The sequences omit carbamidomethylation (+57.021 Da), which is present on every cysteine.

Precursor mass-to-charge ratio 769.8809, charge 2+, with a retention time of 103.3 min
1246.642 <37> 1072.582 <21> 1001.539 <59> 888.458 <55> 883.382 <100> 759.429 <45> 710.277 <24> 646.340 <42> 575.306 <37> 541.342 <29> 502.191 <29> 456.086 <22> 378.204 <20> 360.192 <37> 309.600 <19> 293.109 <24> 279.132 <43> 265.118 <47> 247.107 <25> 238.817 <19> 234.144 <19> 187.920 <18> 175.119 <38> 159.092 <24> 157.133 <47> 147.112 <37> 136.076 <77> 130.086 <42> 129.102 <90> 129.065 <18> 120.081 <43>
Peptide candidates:
1) EYSSALEIAGELEK 99%
Calculated monoisotopic mass: 1537.7512 Da
Precursor mass error: -2.5 ppm
Precursor neutral mass: 1537.747 Da
Stretches of unproven order: E1-Y2, G10-E13
Peak labels: y1 = 147.112, y5 = 575.306, y6 = 646.340, y7 = 759.429, y8 = 888.458, y9 = 1001.539, y10 = 1072.582, y12 = 1246.642, b2 = 293.109, y1-18 = 129.102, y1-17 = 130.086, a2 = 265.118, AG internal = 129.065, imm(Y) = 136.076

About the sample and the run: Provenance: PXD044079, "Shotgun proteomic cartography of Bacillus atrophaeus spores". The sample was obtained from Bacillus atrophaeus ATCC 9372. Experimental condition: strain: ATCC 9372; material: spores; extract: SDS-PAGE single band, trypsin digest. Enzyme: trypsin. Instrument = Q Exactive HF.